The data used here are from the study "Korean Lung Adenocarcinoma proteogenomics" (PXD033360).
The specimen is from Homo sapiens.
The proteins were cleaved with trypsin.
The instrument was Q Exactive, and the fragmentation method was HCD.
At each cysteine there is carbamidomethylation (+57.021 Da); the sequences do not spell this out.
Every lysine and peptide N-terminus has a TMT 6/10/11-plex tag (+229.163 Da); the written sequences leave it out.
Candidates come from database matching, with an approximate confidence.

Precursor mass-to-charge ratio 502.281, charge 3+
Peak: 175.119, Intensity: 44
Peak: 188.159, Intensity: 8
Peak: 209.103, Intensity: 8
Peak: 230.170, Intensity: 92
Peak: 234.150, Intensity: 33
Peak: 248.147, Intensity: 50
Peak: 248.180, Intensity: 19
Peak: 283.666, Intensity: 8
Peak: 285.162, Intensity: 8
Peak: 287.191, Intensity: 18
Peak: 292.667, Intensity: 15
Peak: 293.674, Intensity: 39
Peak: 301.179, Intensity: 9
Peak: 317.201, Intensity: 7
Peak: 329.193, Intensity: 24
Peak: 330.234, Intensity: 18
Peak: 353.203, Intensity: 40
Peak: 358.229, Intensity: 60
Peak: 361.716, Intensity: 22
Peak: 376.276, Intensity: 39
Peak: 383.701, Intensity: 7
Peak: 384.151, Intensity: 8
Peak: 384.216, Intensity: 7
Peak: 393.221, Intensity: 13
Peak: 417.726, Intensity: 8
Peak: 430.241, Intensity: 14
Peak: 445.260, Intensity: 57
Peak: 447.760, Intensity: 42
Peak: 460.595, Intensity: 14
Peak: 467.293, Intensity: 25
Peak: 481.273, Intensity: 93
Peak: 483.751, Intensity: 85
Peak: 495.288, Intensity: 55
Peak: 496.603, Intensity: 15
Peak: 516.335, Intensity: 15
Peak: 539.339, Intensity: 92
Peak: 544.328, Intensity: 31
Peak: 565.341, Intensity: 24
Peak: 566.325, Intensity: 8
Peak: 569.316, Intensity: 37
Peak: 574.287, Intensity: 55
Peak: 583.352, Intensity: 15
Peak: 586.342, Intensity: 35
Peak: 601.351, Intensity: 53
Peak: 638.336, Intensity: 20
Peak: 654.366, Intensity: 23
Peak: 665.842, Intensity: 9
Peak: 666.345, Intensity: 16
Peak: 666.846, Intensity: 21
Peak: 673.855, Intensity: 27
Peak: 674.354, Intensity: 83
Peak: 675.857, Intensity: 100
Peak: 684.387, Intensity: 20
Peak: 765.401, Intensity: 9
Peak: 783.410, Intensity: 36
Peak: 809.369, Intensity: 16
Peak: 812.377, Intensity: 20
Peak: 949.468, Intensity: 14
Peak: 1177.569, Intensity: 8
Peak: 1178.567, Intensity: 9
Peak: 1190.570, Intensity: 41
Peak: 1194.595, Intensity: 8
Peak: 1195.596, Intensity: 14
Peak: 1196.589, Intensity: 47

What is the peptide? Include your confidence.
GAHAREDYK 99%

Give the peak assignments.
230.170 [cleaved tag] | 248.147 [b3^2+] | 283.666 [b4^2+] | 287.191 [b1] | 330.234 [a2] | 353.203 [b5-NH3^2+] | 358.229 [b2] | 361.716 [b5^2+] | 376.276 [y1] | 417.726 [b6-NH3^2+] | 467.293 [a3] | 483.751 [b7^2+] | 495.288 [b3] | 496.603 [parent-NH3^3+] | 539.339 [y2] | 566.325 [b4] | 654.366 [y3] | 765.401 [y4-H2O] | 783.410 [y4] | 949.468 [b7-NH3]